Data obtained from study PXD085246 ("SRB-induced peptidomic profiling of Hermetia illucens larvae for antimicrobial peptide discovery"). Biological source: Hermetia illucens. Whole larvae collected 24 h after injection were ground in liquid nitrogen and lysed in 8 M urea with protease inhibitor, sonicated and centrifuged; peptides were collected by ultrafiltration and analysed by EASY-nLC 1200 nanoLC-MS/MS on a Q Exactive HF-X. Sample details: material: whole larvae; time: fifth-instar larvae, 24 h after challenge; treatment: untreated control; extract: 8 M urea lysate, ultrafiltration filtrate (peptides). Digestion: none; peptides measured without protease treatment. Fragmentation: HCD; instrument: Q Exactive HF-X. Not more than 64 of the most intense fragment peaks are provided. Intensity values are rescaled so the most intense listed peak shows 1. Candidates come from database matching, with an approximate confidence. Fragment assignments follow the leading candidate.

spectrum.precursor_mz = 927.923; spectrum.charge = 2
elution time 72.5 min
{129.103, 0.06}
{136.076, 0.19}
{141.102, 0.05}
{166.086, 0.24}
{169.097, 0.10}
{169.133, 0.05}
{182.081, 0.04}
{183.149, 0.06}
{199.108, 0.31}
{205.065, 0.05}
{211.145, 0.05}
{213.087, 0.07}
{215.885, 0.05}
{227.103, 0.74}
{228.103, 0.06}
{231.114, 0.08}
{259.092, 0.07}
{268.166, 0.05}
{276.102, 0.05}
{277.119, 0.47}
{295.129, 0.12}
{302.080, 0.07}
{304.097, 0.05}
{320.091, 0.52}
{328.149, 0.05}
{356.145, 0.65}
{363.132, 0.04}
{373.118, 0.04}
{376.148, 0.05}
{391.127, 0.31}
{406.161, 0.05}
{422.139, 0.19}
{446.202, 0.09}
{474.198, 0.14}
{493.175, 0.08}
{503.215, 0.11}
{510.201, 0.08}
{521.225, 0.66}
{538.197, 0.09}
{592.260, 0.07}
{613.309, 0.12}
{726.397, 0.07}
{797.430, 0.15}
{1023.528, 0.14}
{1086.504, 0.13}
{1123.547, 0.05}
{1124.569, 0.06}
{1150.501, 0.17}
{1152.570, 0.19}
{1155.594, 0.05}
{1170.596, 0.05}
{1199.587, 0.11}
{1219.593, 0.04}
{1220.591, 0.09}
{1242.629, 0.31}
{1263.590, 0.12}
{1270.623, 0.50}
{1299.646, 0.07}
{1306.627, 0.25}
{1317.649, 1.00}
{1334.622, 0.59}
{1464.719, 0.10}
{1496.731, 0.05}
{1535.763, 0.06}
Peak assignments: y(1) = 166.086 | y(2) = 295.129 | y(4) = 521.225 | y(5) = 592.260 | y(9) = 1123.547 | y(10) = 1220.591 | y(11) = 1317.649 | y(12) = 1464.719 | y(13) = 1535.763 | b(3) = 320.091 | b(4) = 391.127 | b(5) = 538.197 | b(10) = 1150.501 | b(11) = 1263.590 | b(12) = 1334.622 | y(2)-H2O = 277.119 | y(3)-H2O = 406.161 | y(4)-H2O = 503.215 | y(11)-H2O = 1299.646 | b(3)-H2O = 302.080 | b(4)-H2O = 373.118 | b(5)-CH4SO = 474.198 | b(10)-CH4SO = 1086.504 | b(11)-CH4SO = 1199.587 | b(12)-CH4SO = 1270.623 | a(4) = 363.132 | a(5) = 510.201 | a(12) = 1306.627 | int. AP-CO = 141.102 | int. AP = 169.097 | int. PE-CO = 199.108 | int. GM[+15.9949] = 205.065 | int. PE = 227.103 | int. EE = 259.092 | int. GM[+15.9949]A = 276.102 | int. PEE = 356.145 | int. PPRFD = 613.309 | int. PPRFDL = 726.397
Candidate sequences:
1) DGM[+15.9949]AFPPRFDLAPEEF 0.99
PTMs: oxidation on M3 | Calculated monoisotopic mass: 1853.8294 Da | From protein: Myosin motor domain-containing protein (HERILL_LOCUS8711, A0A7R8YU89) | Protein's organism: Hermetia illucens | Order taken from the database: D1-M3, R8-D10, P13-E14